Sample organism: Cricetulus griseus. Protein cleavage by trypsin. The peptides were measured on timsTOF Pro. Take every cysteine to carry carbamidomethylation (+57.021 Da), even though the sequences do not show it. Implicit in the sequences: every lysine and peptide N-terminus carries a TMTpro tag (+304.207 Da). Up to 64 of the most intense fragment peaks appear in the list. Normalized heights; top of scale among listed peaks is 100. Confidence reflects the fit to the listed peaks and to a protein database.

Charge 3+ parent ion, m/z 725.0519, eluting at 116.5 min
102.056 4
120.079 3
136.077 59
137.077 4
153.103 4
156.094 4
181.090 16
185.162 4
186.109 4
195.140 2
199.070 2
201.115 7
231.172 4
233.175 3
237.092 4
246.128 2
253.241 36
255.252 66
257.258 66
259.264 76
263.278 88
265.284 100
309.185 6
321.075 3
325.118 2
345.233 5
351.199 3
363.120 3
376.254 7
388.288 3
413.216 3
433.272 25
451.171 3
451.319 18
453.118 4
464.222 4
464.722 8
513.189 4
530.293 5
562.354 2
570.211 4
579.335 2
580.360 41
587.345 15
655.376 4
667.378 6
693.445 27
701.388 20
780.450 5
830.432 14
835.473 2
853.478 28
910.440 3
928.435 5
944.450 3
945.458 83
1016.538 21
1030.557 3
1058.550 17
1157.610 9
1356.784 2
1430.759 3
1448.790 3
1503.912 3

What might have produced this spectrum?
AGPGNEDLVYCLEK - firm, 99%

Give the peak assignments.
451.319 [y1 +K] | 580.360 [y2 +E] | 693.445 [y3 +L] | 853.478 [y4 +C] | 1016.538 [y5 +Y] | 376.254 [b1 +A] | 433.272 [b2 +G] | 587.345 [b4 +PG] | 701.388 [b5 +N] | 830.432 [b6 +E] | 945.458 [b7 +D] | 1058.550 [b8 +L] | 1157.610 [b9 +V] | 562.354 [y2-H2O] | 835.473 [y4-H2O] | 928.435 [b7-NH3] | 513.189 [int. PGNED] | 102.056 [imm(E)] | 136.077 [imm(Y)]

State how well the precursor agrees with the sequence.
Calc. m/z 725.0533, error -2.0 ppm.

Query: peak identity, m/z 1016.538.
That's y5 at m/z 1016.538, in other words the last 5 residues (YCLEK), charge 1+.

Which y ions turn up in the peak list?
y1, y2, y3, y4 and y5.